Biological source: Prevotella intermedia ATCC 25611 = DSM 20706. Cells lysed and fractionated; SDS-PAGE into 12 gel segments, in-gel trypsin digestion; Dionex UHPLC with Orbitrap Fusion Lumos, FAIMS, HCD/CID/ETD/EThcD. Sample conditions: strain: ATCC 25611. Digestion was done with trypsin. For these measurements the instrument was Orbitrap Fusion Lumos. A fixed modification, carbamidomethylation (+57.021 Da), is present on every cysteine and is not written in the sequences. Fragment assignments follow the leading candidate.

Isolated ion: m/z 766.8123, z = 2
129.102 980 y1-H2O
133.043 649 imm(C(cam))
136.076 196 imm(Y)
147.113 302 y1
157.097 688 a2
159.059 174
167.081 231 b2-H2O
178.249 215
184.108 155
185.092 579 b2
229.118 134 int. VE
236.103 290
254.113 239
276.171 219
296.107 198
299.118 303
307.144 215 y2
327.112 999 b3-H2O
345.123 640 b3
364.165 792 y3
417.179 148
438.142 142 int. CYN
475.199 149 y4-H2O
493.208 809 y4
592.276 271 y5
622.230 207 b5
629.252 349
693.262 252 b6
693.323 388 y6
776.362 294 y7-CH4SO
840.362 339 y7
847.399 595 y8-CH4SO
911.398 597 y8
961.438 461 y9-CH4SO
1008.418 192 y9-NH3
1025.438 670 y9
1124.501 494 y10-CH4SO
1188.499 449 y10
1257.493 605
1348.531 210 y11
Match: [Delta:H(2)C(2)]-ASCYNAM[Oxidation]TVEGCK
Confidence: 90%
Lower-ranked matches: n/a
Calculated monoisotopic mass: 1531.6105 Da | Share of listed intensity explained: 82% | Bond coverage: 11 of 12 | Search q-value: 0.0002 | Protein: Phosphoserine aminotransferase (serC, A0A2D3L5L3) | Precursor neutral mass: 1531.610 Da | Order taken from the database: A1-S2